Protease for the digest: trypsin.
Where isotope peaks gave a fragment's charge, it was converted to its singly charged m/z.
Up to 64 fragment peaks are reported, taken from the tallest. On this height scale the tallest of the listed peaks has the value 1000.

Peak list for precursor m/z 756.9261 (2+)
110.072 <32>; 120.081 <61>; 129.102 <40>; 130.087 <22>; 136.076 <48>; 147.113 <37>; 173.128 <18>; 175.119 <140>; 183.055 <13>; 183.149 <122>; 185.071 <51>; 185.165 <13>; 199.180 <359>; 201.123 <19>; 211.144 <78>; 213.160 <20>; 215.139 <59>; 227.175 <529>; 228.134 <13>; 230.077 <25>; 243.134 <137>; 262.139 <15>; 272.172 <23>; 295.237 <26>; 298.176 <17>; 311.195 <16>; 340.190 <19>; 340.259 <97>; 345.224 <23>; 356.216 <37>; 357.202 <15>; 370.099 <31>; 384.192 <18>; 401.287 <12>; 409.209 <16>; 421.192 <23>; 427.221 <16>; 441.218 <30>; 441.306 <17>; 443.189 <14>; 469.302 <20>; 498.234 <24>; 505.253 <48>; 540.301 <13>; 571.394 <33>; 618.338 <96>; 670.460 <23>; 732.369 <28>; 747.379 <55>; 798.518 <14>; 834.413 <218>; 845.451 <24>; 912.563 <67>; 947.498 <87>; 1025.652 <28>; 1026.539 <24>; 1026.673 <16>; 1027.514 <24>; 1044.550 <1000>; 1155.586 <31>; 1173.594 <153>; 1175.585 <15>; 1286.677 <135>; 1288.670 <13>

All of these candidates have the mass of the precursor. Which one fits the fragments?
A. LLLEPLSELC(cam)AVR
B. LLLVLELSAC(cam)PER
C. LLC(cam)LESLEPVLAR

It's A: LLLEPLSELC(cam)AVR.

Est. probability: 99%
Annotation: internal LS-CO 173.13 | y1 175.12 | internal PL-CO 183.15 | a2 199.18 | internal LS 201.12 | internal PL 211.14 | internal LE-CO 215.14 | b2 227.18 | internal LE 243.13 | internal PLS 298.18 | b3 340.26 | y3 345.22 | internal LLE 356.22 | internal EPLS 427.22 | a4 441.31 | b4 469.30 | y4 505.25 | internal PLSEL 540.30 | y5 618.34 | y6 747.38 | y7 834.41 | y8 947.50 | y9-H2O 1026.54 | y9-NH3 1027.51 | y9 1044.55 | y10-H2O 1155.59 | y10 1173.59 | y11 1286.68